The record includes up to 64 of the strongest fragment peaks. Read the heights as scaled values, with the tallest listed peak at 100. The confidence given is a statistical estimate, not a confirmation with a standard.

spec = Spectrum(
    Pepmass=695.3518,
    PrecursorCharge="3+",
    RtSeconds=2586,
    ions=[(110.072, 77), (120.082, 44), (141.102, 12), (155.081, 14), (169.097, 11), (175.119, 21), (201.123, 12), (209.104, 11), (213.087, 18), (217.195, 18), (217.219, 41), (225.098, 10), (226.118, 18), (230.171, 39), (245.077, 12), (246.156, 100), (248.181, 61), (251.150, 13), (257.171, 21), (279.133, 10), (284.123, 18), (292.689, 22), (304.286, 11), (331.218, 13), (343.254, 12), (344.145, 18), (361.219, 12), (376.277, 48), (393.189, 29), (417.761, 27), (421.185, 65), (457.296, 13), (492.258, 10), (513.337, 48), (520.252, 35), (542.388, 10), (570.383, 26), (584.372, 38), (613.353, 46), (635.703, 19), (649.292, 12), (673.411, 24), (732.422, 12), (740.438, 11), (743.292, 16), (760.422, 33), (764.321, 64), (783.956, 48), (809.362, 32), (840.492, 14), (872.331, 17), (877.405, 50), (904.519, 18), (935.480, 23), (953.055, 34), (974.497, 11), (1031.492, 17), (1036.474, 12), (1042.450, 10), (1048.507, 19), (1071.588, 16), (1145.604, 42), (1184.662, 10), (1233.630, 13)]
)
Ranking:
#1 [+229.1629]-TLASAM[+15.9949]DIQVPYNMER, probability 90%
Elemental formula: C86[13C]4H147N22[15N]O29S2
Theoretical neutral mass: 2083.0281 Da
Error: +2.6 ppm
Matched intensity: 15%
Cleavages seen: 6 of 15
Organism: Rattus norvegicus
Stretches of unproven order: L2-A5, M6-D7, Q9-V10, P11-E15
Fragment assignments: 877.405 is y15^2, 230.171 is tag ion, 584.372 is b4-18, 809.362 is y6, 673.411 is b5, 935.480 is b7, 175.119 is y1, 331.218 is b1, 1036.474 is y8
Probably mixed in: [+229.1629]-TPANFPDAGLEMNYC[+57.0215]R (3+, m/z 695.66): 613.353 is b4, 743.292 is y5, 760.422 is b5, 1042.450 is y8

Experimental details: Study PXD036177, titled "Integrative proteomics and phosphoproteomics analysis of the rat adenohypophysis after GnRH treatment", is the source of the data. The sample derives from Rattus norvegicus. Cleavage enzyme: trypsin. Instrument and fragmentation method: Q Exactive HF, HCD.